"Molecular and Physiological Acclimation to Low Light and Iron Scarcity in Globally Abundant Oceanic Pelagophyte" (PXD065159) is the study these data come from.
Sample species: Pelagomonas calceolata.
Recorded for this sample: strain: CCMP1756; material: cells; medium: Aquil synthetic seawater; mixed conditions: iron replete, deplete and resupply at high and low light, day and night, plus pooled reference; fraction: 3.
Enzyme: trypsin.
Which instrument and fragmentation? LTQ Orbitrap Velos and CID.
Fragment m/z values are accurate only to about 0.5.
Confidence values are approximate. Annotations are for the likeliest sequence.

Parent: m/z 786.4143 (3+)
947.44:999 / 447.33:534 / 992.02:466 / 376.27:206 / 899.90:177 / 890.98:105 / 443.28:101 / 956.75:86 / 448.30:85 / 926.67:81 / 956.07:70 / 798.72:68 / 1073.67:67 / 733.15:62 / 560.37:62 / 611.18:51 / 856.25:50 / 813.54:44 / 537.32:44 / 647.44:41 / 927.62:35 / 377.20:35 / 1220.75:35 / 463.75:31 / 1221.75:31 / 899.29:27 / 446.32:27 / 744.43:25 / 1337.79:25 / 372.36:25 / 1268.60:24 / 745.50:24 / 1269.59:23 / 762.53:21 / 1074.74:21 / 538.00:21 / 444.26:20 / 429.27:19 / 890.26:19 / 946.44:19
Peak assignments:
m/z 376.27: y1
m/z 447.33: y2
m/z 560.37: y3
m/z 647.44: y4
m/z 762.53: y5
m/z 372.36: b2
m/z 443.28: b3
m/z 813.54: b6
m/z 926.67: b7
m/z 1073.67: b8
m/z 537.32: b8^2
m/z 1220.75: b9
m/z 899.90: b14^2
m/z 956.07: b15^2
m/z 429.27: y2-H2O
m/z 744.43: y5-H2O
m/z 947.44: b15-H2O^2
m/z 377.20: y1 13C
m/z 444.26: b3 13C
m/z 448.30: y2 13C
m/z 927.62: b7 13C
m/z 1074.74: b8 13C
m/z 1221.75: b9 13C
Putative peptide: (tmt)-AAAPC(cam)ILFFDEMDSIAK(tmt)
Probability correct: 99%
Mods: a TMT 6/10/11-plex tag on the N-terminus, carbamidomethylation on C5 and a TMT 6/10/11-plex tag on K17 | Molecular formula: C101[13C]8H171N21[15N]2O30S2 | Monoisotopic mass: 2356.2213 Da | Error: -0.1 ppm | Explained intensity: 71% | Bonds covered: 11 of 16 | Organism: Pelagomonas calceolata | Neutral mass: 2356.221 Da